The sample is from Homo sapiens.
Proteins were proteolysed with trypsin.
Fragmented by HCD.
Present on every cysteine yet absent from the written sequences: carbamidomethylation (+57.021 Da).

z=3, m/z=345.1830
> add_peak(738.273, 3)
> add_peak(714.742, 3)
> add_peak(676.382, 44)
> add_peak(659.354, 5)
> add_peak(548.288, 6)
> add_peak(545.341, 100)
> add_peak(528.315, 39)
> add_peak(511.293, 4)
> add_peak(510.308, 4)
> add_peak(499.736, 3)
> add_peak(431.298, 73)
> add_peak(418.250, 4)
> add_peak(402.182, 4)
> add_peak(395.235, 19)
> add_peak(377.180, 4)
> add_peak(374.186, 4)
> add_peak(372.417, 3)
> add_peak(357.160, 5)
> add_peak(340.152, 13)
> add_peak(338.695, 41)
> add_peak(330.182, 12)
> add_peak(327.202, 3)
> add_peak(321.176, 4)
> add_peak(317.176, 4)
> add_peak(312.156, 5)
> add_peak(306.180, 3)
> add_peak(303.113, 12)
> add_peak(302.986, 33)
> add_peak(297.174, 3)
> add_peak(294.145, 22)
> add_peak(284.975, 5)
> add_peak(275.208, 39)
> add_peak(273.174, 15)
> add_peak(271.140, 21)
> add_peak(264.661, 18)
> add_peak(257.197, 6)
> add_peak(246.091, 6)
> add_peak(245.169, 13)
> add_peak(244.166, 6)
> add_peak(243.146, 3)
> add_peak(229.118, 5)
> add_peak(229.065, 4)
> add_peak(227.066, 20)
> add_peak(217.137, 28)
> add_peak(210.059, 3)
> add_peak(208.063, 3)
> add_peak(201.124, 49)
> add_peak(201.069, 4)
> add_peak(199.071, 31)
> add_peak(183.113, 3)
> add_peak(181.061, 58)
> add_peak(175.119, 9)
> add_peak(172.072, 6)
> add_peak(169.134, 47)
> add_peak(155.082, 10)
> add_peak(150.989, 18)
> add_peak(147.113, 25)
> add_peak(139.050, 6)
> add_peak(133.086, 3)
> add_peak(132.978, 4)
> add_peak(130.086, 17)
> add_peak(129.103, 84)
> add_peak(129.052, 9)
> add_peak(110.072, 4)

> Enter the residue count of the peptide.
9 residues long.

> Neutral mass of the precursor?
Subtract 1.00728 from the m/z and multiply the result by 3: 1032.527 Da.

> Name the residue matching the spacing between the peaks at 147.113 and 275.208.
With a residue mass of 128.095, lysine (K) matches the gap of 128.095.

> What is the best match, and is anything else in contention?
EDLMNGVKK (confident, 99%)

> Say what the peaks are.
147.11 y(1); 275.21 y(2); 431.30 y(4); 545.34 y(5); 273.17 y(5)(2+); 676.38 y(6); 338.70 y(6)(2+); 395.24 y(7)(2+); 129.10 y(1)-H2O; 130.09 y(1)-NH3; 257.20 y(2)-H2O; 528.32 y(5)-NH3; 264.66 y(5)-NH3(2+); 659.35 y(6)-NH3; 330.18 y(6)-NH3(2+); 227.07 b(2)-H2O; 340.15 b(3)-H2O; 172.07 NG internal; 201.12 DL-CO internal; 229.12 DL internal; 246.09 MN internal; 271.14 NGV internal; 303.11 MNG internal; 402.18 MNGV internal

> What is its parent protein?
N(6)-adenine-specific methyltransferase METTL4 (METTL4, Q8N3J2), residues 115 to 123.

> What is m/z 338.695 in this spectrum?
Peak m/z 338.695 -> y(6)(2+): the last 6 residues (MNGVKK), charge 2+.

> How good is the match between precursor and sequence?
The computed m/z is 345.1831; the error is therefore -0.2 ppm.

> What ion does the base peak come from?
You are looking at y(5) at m/z 545.341, which corresponds to the last 5 residues (NGVKK), charge 1+.